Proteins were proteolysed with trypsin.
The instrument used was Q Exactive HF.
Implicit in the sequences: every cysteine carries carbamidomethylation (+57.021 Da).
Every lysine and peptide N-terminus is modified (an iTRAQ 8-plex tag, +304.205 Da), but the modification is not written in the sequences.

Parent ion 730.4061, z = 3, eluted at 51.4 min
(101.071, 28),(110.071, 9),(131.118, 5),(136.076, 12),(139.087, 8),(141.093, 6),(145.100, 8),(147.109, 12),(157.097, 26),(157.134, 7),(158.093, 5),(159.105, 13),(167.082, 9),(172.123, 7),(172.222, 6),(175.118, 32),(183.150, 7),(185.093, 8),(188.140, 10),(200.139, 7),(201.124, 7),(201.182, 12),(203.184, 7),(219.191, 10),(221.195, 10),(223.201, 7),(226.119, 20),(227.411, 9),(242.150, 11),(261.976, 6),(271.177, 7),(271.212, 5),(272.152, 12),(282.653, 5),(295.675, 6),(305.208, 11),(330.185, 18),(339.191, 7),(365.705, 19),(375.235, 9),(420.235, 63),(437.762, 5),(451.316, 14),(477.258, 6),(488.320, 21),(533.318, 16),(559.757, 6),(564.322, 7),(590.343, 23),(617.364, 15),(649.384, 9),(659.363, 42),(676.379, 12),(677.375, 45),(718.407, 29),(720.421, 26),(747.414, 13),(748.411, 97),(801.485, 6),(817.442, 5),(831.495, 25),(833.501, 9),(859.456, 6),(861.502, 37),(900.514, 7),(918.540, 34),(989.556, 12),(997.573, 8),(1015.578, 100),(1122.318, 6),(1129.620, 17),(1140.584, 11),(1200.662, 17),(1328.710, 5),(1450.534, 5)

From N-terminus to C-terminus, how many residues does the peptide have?
It contains 18 residues.

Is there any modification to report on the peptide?
No, none to report.

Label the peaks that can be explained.
101.07,imm Q
157.10,internal PS-CO
158.09,y1-NH3
167.08,internal PS-H2O
175.12,y1
185.09,internal PS
201.12,internal SL
242.15,internal LQ
271.18,y2-NH3
375.24,y3
420.24,b1
488.32,y4
533.32,b2
590.34,b3
617.36,y5
649.38,a4
659.36,b4-H2O
677.38,b4
718.41,y6
720.42,a5
748.41,b5
831.50,y7
833.50,a6
861.50,b6
900.51,y8-H2O
918.54,y8
989.56,b7
997.57,y9-H2O
1015.58,y9
1129.62,y10
1200.66,y11
1328.71,y12

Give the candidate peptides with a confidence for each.
1) DIGSALQANPSLTELSLR (99%)

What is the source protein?
Ribonuclease inhibitor (A0A8C2S359), residues 235 to 252; number of other genes with the same peptide: 5.

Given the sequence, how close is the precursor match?
The calculated m/z equals 730.4075; accordingly, the error equals -1.9 ppm.

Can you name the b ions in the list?
b1, b2, b3, b4, b5, b6 and b7.

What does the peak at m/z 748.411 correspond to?
m/z 748.411 corresponds to b5, i.e. the first 5 residues (DIGSA), charge 1+.